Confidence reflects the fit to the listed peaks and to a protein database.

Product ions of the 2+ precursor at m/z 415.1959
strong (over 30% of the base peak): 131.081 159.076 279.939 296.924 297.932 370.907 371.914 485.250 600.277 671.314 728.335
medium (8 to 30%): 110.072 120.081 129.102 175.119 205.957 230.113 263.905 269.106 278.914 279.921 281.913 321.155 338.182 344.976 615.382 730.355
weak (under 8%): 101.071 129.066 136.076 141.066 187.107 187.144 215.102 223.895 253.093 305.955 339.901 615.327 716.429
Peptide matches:
  TGADFYR (confidence 0.99)
Elemental formula: C37H52N10O12
Calculated monoisotopic mass: 828.3766 Da
Precursor error: +0.8 ppm
Share of listed intensity explained: 50%
Backbone bonds with an ion: 6 of 6
Source protein: Elongation factor G 1 (fusA, P28371)
Protein positions: 138-144
Ions assigned: 101.07 = int. GA-CO, 120.08 = immonium F, 129.07 = int. GA, 131.08 = a2, 136.08 = immonium Y, 141.07 = b2-H2O, 159.08 = b2, 175.12 = y1, 230.11 = b3, 321.16 = y2-NH3, 338.18 = y2, 485.25 = y3, 600.28 = y4, 671.31 = y5, 728.34 = y6

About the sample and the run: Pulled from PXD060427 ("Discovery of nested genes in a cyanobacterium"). This sample is of Synechocystis sp. PCC 6803 origin. The sample was digested using trypsin. Spectrometer: Q Exactive HF. Where isotope peaks gave a fragment's charge, it was converted to its singly charged m/z.